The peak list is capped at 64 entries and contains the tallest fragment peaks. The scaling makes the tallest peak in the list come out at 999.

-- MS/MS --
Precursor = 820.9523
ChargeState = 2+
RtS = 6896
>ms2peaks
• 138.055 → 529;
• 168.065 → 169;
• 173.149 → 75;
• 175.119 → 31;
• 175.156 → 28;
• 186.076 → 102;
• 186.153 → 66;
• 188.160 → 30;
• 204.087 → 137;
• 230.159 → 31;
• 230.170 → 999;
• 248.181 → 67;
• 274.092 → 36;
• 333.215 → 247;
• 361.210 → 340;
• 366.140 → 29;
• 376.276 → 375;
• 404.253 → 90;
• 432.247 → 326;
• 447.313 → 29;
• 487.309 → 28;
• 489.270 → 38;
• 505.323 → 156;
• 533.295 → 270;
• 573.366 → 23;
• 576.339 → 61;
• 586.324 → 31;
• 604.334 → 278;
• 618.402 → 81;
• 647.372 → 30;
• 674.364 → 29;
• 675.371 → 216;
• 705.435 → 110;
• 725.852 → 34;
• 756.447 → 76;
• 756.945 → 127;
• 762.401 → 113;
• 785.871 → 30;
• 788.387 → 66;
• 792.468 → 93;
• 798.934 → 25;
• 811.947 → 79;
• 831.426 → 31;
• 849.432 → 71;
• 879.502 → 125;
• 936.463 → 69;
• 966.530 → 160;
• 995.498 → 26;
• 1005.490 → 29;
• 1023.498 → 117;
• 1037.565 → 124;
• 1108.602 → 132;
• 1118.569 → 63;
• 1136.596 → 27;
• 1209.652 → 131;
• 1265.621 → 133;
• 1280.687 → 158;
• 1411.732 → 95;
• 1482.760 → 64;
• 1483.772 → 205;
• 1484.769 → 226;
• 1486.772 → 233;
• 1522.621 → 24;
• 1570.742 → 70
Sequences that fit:
#1 (tmt)-MATAASSSSLEK(tmt) | very high
Modified residues: a TMT 6/10/11-plex tag on the N-terminus and a TMT 6/10/11-plex tag on K12
Calculated mass: 1639.8857 Da
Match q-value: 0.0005
Order taken from the database: none
Ions assigned: 376.28 y1+, 505.32 y2+, 618.40 y3+, 705.44 y4+, 792.47 y5+, 879.50 y6+, 966.53 y7+, 1037.57 y8+, 1108.60 y9+, 1209.65 y10+, 1280.69 y11+, 361.21 b1+, 432.25 b2+, 533.30 b3+, 604.33 b4+, 675.37 b5+, 762.40 b6+, 849.43 b7+, 936.46 b8+, 1023.50 b9+, 1265.62 b11+, 487.31 y2-H2O+, 586.32 b4-H2O+, 831.43 b7-H2O+, 1005.49 b9-H2O+, 1118.57 b10-H2O+, 333.22 a1+, 404.25 a2+, 576.34 a4+, 647.37 a5+, 995.50 a9+, 811.95 precursor-H2O++, 230.17 whole tag

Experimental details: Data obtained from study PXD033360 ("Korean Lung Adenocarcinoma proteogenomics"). Sample: Homo sapiens. Conditions of this sample: material: lung tissue; clinical group: never-smoker lung adenocarcinoma without EGFR or ALK alteration; extract: tryptic peptides, high-pH reversed-phase fraction, global proteome; fraction: 21. Digested with trypsin. Instrument: Q Exactive, HCD.